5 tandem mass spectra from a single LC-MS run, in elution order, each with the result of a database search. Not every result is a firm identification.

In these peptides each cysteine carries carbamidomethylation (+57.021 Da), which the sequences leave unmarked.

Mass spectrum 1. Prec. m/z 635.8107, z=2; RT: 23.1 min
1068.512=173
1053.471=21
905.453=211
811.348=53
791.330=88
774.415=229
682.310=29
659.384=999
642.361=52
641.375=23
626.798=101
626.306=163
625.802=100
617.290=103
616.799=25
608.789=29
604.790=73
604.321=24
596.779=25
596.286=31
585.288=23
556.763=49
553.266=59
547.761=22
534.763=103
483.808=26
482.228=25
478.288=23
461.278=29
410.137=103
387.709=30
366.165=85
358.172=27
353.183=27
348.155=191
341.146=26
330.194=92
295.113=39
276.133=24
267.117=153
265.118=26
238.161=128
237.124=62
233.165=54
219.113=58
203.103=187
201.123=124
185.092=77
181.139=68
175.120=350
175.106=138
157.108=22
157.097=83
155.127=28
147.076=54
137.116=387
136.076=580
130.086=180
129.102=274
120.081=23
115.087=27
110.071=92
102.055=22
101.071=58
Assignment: TTYMDPTGKTR 99%
Source protein: ADP-sugar pyrophosphatase (NUDT5, Q9UKK9)
Identified fragments:
y(6) 659.38
imm Y 136.08
y(1) 175.12
y(7) 774.42
y(8) 905.45
b(3)-H2O 348.16
b(2) 203.10
y(9) 1068.51
internal YM-CO 267.12
a(2) 175.11
y(9)(2+) 534.76
internal YMD 410.14
prec-H2O(2+) 626.80
y(6)(2+) 330.19
b(3) 366.17
b(2)-H2O 185.09
internal TY-CO 237.12
y(6)-NH3 642.36
internal YM 295.11
y(7)(2+) 387.71
y(4) 461.28
internal TY 265.12
y(10)(2+) 585.29
y(6)-H2O 641.38
y(1)-H2O 157.11

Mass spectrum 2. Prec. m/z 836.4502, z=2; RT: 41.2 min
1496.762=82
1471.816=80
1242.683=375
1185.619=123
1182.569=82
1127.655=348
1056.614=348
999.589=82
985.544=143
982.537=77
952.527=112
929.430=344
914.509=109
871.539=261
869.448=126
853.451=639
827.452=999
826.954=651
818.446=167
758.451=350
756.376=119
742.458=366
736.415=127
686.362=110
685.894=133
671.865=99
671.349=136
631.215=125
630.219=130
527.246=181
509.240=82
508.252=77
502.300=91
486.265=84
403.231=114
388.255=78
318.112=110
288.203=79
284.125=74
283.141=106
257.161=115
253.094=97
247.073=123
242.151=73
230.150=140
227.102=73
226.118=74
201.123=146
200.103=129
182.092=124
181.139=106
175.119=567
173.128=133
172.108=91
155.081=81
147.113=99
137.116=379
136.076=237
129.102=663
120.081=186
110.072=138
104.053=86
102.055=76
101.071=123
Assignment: QATKDAGQISGLNVLR isolated at M+1 90%
Source protein: Stress-70 protein, mitochondrial (HSPA9, P38646)
Identified fragments:
prec-NH3(2+) 827.45
prec-H2O(2+) 826.95
y(1) 175.12
y(12) 1242.68
y(7) 758.45
y(10) 1056.61
y(11) 1127.66
y(8) 871.54
b(5)-NH3 527.25
internal IS 201.12
internal TK 230.15
internal IS-CO 173.13
y(13)(2+) 685.89
b(2) 200.10
y(14)(2+) 736.42
b(2)-H2O 182.09
a(1) 101.07
b(3)-H2O 283.14
a(2) 172.11
y(9) 999.59
y(14) 1471.82
y(2) 288.20
b(3)-NH3 284.13
internal QI 242.15

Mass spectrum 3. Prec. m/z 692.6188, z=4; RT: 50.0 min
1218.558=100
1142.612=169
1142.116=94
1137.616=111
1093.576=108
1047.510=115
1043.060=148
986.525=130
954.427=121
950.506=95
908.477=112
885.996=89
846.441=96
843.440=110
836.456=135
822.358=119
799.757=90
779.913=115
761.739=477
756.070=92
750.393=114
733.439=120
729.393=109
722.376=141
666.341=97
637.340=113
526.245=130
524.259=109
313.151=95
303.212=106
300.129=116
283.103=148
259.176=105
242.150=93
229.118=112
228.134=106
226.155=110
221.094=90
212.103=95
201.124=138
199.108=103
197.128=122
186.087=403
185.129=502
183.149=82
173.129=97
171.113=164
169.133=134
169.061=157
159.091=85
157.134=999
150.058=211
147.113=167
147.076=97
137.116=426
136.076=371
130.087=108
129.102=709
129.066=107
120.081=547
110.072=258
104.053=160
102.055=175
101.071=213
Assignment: ALGQNPTNAEVLKVLGNPKSDEMNVK isolated at M+1 90%
Source protein: Myosin light polypeptide 6 (MYL6, P60660)
Identified fragments:
a(2) 157.13
y(1)-H2O 129.10
b(2) 185.13
y(21)(3+) 761.74
imm Q 101.07
imm E 102.06
y(21)(2+) 13C 1142.61
y(1) 147.11
imm M 104.05
y(19)(2+) 1043.06
y(15)(2+) 836.46
y(7) 822.36
internal GQN 300.13
y(14)(2+) 779.91
y(9) 1047.51
y(20)(3+) 729.39
y(9)(2+) 524.26
y(20)(2+) 1093.58
y(1)-NH3 130.09
y(11) 1218.56
y(12)(2+) 666.34
internal NPT 313.15
y(17)(2+) 950.51
y(21)(2+) 1142.12
b(3) 242.15
y(22)(3+) 799.76
y(16)(2+) 886.00

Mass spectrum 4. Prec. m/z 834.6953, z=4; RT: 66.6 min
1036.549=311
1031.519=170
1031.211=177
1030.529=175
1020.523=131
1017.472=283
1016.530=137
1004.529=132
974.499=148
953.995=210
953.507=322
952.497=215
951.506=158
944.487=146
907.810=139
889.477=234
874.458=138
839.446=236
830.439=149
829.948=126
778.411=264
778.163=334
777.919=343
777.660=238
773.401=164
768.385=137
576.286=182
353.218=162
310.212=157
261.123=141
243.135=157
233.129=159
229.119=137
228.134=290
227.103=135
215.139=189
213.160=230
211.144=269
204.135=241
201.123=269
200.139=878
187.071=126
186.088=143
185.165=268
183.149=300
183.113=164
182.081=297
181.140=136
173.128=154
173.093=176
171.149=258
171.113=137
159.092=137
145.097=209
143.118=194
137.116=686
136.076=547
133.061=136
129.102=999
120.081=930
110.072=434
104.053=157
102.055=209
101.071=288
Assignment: NLPYKVTQDELKEVFEDAAEIRLVSKDGK isolated at M+1 55%; else other 45%
Identified fragments:
y(1)-H2O 129.10
imm F 120.08
a(2) 200.14
imm Y 136.08
y(17)(2+) 953.51
y(27)(3+) 1036.55
b(2) 228.13
imm Q 101.07
y(2) 204.14
y(27)(4+) 777.66
y(15)(2+) 839.45
imm E 102.06
y(15)-H2O(2+) 830.44
prec-H2O(4+) 829.95

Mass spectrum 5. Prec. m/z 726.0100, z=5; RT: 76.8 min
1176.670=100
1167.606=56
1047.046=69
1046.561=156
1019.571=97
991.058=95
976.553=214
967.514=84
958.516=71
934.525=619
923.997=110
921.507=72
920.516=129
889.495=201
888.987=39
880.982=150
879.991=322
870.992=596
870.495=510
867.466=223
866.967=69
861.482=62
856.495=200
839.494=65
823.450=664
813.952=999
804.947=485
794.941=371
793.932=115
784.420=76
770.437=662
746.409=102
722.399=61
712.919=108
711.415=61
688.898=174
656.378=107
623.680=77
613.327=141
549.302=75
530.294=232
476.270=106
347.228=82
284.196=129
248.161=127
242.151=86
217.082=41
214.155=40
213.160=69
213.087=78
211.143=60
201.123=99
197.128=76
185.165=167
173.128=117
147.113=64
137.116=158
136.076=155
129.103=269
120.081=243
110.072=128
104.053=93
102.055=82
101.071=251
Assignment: SIRPGLSPYRALLDSLQLGPDSLTVHLIHEVTK 99%
Source protein: Neutral alpha-glucosidase AB (GANAB, Q14697)
Identified fragments:
b(15)(2+) 813.95
y(15)(2+) 823.45
b(14)(2+) 770.44
b(17)(2+) 934.53
y(16)-H2O(2+) 870.99
b(16)(2+) 870.50
b(15)-H2O(2+) 804.95
y(14)(2+) 794.94
y(16)(2+) 879.99
y(1)-H2O 129.10
imm Q 101.07
y(14)(3+) 530.29
y(8) 976.55
y(12)(2+) 688.90
imm Y 136.08
y(5) 613.33
imm H 110.07
y(2) 248.16
a(2) 173.13
b(13)(2+) 712.92
b(12)(2+) 656.38
y(4) 476.27
y(13)(2+) 746.41
y(10) 1176.67
b(2) 201.12
b(19)(2+) 1019.57
b(18)(2+) 991.06
internal LQ 242.15
y(3) 347.23
imm E 102.06
internal PD 213.09
y(15)(3+) 549.30
y(7) 839.49
y(1) 147.11
b(16)-H2O(2+) 861.48
b(7) 711.42
prec-H2O(5+) 722.40
internal LQ-CO 214.16

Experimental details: Species of origin: Homo sapiens. The study combines limited proteolysis with SILAC to find proteins whose conformation differs between the non-tumorigenic breast epithelial cell line MCF-10A and the breast cancer cell line MCF-7. Lysates from the two labelled cell lines were mixed and digested either with proteinase K then trypsin, or with trypsin alone. MCF-7 versus MCF-7 mixes served as a null control. Recorded for this sample: strain: MCF-7; material: cell lysate; method: SILAC, Q Exactive; silac pair: MCF-7 vs MCF-7 control. The proteins had been digested by trypsin. Ion dissociation was performed by HCD.